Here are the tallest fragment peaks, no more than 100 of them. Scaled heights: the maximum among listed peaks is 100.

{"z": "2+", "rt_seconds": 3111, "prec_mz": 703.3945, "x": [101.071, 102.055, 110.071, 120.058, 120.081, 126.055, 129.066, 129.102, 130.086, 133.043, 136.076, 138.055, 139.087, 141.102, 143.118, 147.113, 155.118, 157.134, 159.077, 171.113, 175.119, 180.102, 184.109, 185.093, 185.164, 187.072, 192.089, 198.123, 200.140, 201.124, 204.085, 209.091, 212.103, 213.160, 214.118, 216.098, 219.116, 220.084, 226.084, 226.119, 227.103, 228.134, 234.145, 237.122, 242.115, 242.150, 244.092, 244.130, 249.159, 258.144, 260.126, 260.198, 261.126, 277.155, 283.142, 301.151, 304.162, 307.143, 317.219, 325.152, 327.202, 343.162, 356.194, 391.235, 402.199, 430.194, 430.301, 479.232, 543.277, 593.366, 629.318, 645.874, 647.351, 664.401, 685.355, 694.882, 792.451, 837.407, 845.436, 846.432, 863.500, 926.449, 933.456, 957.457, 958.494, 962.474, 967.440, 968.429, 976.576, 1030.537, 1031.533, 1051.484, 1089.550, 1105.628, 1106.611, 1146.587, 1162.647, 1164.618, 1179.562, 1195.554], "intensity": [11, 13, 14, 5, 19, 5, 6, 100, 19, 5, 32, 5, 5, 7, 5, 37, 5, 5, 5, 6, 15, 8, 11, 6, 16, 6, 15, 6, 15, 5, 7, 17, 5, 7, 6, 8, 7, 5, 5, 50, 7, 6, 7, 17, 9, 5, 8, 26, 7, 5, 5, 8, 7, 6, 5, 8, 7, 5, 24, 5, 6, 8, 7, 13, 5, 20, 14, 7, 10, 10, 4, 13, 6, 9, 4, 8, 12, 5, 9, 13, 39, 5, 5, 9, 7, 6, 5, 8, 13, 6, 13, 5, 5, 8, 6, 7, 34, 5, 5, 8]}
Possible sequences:
1. DKGEIAQAYIGLK | 0.99
Formula: C63H104N16O20; Mass error: +9.4 ppm; Share of listed intensity explained: 49%; Cleavages seen: 11 of 12; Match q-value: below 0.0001; Protein match: Unconventional myosin-Va (Myo5a, Q99104); Organism: Mus musculus; Observed mass: 1404.774 Da
Identified fragments: 101.071 imm Q, 102.055 imm E, 129.102 y1-H2O, 130.086 y1-NH3, 136.076 imm Y, 147.113 y1, 226.119 b2-H2O, 227.103 b2-NH3, 244.130 b2, 260.198 y2, 283.142 b3-H2O, 301.151 b3, 317.219 y3, 402.199 a4, 430.194 b4, 430.301 y4, 543.277 b5, 593.366 y5, 645.874 y12++, 664.401 y6, 694.882 prec-NH3++, 863.500 y8, 976.576 y9, 1089.550 b10, 1105.628 y10, 1146.587 b11, 1162.647 y11

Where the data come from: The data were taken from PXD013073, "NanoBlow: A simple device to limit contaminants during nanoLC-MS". This sample is of Mus musculus origin. Recorded for this sample: material: brain tryptic digest; dose: 100 ng peptide injected. The proteins had been digested by trypsin. Tandem mass spectra were obtained on Q Exactive by means of HCD fragmentation.